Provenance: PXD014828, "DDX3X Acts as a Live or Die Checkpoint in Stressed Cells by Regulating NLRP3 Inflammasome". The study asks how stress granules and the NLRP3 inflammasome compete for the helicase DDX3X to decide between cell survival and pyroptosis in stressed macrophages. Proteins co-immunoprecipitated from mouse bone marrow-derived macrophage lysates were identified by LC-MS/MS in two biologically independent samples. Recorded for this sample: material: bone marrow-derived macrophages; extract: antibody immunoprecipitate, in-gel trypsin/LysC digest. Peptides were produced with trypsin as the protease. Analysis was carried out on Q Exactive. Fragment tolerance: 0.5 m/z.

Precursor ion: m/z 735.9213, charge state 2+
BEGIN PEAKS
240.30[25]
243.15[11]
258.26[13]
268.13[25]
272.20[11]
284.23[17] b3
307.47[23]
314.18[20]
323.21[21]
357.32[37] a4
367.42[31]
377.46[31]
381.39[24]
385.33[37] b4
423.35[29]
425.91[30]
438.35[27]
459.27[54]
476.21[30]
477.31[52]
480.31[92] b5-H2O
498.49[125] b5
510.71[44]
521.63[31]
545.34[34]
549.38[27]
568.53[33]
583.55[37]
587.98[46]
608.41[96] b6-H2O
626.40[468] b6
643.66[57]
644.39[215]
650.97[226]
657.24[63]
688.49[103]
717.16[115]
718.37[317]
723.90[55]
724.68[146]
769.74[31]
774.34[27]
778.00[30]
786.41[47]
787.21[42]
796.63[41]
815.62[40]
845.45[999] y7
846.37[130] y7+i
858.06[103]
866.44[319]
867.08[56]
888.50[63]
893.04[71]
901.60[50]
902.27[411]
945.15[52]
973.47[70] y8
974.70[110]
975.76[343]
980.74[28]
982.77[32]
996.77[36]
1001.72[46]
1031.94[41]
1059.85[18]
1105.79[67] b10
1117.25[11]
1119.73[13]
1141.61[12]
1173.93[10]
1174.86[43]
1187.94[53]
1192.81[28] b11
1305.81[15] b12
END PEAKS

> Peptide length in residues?
Its length is 13 residues.

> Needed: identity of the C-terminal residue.
Phenylalanine (F).

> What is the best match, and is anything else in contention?
AVITLQPPWVSIF, probability 99%

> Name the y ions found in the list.
y7 and y8.